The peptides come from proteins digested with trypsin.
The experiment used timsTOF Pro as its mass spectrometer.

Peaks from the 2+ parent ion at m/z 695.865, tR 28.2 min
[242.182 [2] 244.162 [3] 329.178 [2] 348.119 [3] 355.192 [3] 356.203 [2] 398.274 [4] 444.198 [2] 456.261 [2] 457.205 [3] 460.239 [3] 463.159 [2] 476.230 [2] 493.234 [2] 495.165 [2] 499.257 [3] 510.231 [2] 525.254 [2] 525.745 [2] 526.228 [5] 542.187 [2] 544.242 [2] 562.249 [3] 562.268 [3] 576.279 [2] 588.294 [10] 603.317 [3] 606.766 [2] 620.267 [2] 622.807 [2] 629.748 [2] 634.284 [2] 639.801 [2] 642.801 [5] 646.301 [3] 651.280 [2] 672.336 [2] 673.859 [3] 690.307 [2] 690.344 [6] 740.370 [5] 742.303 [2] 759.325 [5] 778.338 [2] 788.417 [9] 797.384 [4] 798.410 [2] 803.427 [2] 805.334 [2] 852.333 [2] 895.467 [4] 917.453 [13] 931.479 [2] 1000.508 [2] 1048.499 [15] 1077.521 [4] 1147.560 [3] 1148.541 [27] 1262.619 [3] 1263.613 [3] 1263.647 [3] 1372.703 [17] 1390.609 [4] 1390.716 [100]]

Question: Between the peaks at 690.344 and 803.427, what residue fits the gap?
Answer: The separation is 113.083, consistent with leucine or isoleucine (L/I) at residue mass 113.084.

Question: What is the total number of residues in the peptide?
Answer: A total of 12 residues.

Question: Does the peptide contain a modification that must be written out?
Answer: Modifications to report: none.

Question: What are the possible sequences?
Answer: KLTMESLQSEPK
Certainty: 0.99

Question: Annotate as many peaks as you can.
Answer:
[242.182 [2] [b2] 244.162 [3] [y2] 329.178 [2] [int SLQ] 348.119 [3] [int MES] 355.192 [3] [y3-H2O] 356.203 [2] [?] 398.274 [4] [?] 444.198 [2] [?] 456.261 [2] [b4-H2O] 457.205 [3] [?] 460.239 [3] [y4] 463.159 [2] [?] 476.230 [2] [?] 493.234 [2] [?] 495.165 [2] [?] 499.257 [3] [?] 510.231 [2] [?] 525.254 [2] [?] 525.745 [2] [?] 526.228 [5] [?] 542.187 [2] [?] 544.242 [2] [?] 562.249 [3] [?] 562.268 [3] [?] 576.279 [2] [?] 588.294 [10] [y5] 603.317 [3] [b5] 606.766 [2] [?] 620.267 [2] [?] 622.807 [2] [b11^2] 629.748 [2] [?] 634.284 [2] [?] 639.801 [2] [?] 642.801 [5] [?] 646.301 [3] [?] 651.280 [2] [?] 672.336 [2] [b6-H2O] 673.859 [3] [?] 690.307 [2] [?] 690.344 [6] [b6] 740.370 [5] [?] 742.303 [2] [?] 759.325 [5] [?] 778.338 [2] [?] 788.417 [9] [y7] 797.384 [4] [?] 798.410 [2] [?] 803.427 [2] [b7] 805.334 [2] [?] 852.333 [2] [?] 895.467 [4] [?] 917.453 [13] [y8] 931.479 [2] [b8] 1000.508 [2] [b9-H2O] 1048.499 [15] [y9] 1077.521 [4] [?] 1147.560 [3] [b10] 1148.541 [27] [?] 1262.619 [3] [y11] 1263.613 [3] [y11 M+1] 1263.647 [3] [?] 1372.703 [17] [?] 1390.609 [4] [?] 1390.716 [100] [p]]

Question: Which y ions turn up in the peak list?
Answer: y2, y4, y5, y7, y8, y9 and y11.

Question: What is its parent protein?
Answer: Leucine-rich alpha-2-glycoprotein-like isoform X1 (LOC113121018, A0A6P6RPQ4, Carassius auratus), residues 295 to 306; number of other genes with the same peptide: 2.

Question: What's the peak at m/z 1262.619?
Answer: Ion: y11. m/z: 1262.619. Corresponds to the last 11 residues (LTMESLQSEPK), charge 1+.